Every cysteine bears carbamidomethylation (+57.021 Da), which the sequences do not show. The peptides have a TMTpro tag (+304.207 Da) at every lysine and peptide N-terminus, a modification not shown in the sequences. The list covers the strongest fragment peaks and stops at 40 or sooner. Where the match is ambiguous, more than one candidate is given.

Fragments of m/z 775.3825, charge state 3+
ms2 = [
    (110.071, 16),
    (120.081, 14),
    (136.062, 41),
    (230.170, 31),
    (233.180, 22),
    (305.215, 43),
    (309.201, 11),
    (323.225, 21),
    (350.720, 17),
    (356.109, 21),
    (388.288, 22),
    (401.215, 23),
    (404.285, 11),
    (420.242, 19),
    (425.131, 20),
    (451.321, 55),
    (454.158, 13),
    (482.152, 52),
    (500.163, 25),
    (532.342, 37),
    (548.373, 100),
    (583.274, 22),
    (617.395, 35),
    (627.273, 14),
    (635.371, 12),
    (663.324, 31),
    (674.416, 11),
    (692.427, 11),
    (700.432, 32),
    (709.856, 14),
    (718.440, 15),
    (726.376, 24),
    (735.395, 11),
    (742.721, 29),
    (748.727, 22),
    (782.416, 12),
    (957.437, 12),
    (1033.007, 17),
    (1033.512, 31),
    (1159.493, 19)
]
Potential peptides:
* DQDMYSDKS(ph)DK (75%)
* DQDMYS(ph)DKSDK (20%)
These differ only in where the modification sits.
Organism: Homo sapiens
Neutral mass: 2323.126 Da
Peak identities (top candidate): y1 at 451.32, b1 at 420.24, b3 at 663.32, b5 at 957.44, b7 at 1159.49, y3-H3PO4 at 635.37, y8-H3PO4++ at 782.42, p-H3PO4+++ at 742.72, whole tag at 305.22

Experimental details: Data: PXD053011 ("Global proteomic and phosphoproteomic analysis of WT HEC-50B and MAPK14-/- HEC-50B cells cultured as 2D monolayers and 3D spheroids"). Sample source (organism): Homo sapiens. For digestion, trypsin was used. Fragment spectra were generated by HCD and measured on Orbitrap Exploris 480.